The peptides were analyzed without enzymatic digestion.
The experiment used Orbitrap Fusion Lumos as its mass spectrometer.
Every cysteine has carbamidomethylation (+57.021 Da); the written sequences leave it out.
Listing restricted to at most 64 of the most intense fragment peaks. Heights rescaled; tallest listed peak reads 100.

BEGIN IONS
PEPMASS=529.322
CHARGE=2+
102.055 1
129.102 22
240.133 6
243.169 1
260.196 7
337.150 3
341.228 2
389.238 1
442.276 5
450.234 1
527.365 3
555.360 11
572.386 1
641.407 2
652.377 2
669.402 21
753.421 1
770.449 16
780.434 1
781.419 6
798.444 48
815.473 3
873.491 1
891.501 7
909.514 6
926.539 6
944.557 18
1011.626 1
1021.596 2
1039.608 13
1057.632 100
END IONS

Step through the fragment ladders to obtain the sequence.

The neutral mass is 1056.629 Da for the 2+ precursor at m/z 529.322.

Series: b; read from: N-terminus; start: a proton (1.007):
b? 341.228: +340.221 = residues not identified by this step
b? 442.276: +101.048 = T
b? 555.360: +113.084 = L/I
b? 669.402: +114.042 = N
b? 798.444: +129.042 = E
b? 926.539: +128.095 = K
Step from the final b ion to the whole peptide (MH+ - H2O): 113.09 = L/I

What the steps support is [gap 340.221]TLNEKL; they leave the rest open. Leu and Ile weigh the same, so both are written L.

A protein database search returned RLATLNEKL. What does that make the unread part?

340.221: RLA, 340.222 by calculation
Whole peptide: calculated 1056.629 Da, measured 1056.629.

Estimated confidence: 0.99
Explained peaks:
- y2 +KL, 260.196
- y3 +E, 389.238
- b3 +RLA, 341.228
- b4 +T, 442.276
- b5 +L, 555.360
- b6 +N, 669.402
- b7 +E, 798.444
- b8 +K, 926.539
- y2-NH3, 243.169
- b6-NH3, 652.377
- b7-H2O, 780.434
- b7-NH3, 781.419
- b8-NH3, 909.514
- a5, 527.365
- a6, 641.407
- a7, 770.449
- precursor, 1057.632
- Imm-E, 102.055